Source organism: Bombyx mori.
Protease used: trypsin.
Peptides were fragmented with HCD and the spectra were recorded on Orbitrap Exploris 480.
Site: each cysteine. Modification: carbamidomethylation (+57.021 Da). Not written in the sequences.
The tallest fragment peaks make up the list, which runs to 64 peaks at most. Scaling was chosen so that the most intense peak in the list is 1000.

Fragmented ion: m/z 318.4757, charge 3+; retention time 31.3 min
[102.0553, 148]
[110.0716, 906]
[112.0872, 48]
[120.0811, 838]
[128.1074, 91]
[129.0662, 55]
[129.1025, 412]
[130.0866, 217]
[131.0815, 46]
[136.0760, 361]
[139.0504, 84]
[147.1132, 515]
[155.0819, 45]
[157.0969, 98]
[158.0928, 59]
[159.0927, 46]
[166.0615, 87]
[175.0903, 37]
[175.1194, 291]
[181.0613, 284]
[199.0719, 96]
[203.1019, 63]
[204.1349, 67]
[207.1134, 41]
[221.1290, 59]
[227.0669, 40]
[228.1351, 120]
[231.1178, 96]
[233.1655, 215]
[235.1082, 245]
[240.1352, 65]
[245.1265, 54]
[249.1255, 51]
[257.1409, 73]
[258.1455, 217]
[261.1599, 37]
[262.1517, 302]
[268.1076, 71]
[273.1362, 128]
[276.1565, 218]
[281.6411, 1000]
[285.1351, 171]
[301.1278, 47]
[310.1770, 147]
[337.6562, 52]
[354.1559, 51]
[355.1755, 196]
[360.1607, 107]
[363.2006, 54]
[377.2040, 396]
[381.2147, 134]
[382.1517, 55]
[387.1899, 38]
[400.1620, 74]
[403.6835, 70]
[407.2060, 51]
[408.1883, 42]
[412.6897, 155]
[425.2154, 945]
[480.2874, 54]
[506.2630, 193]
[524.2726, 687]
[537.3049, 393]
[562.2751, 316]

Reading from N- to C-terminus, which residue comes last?
It is arginine (R).

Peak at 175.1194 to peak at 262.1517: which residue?
It works out to 87.0323, which fits serine (S) (residue mass 87.0320).

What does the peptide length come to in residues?
The peptide has 7 residues.

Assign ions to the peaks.
a1 = 102.0553 | H immonium = 110.0716 | R-NH3 immonium = 112.0872 | F immonium = 120.0811 | Y immonium = 136.0760 | y1-NH3 = 158.0928 | y1 = 175.1194 | b2-H2O = 227.0669 | y2-NH3 = 245.1265 | internal-FH-CO = 257.1409 | y2 = 262.1517 | internal-HY-CO = 273.1362 | y4++ = 281.6411 | internal-FH = 285.1351 | internal-HY = 301.1278 | y5++ = 355.1755 | internal-DFH = 400.1620 | y6-H2O++ = 403.6835 | y3-H2O = 407.2060 | y3-NH3 = 408.1883 | y6++ = 412.6897 | y3 = 425.2154 | y4 = 562.2751

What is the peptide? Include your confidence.
EDFHYSR
ID confidence: very high, 99%

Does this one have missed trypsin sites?
No missed sites.

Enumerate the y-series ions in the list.
y1, y2, y3, y4, y5 and y6.

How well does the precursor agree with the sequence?
Since the calculated m/z is 318.4752, the error works out to +1.4 ppm.

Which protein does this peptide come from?
Uncharacterized protein (A0A8R2M5H8), residues 25 to 31.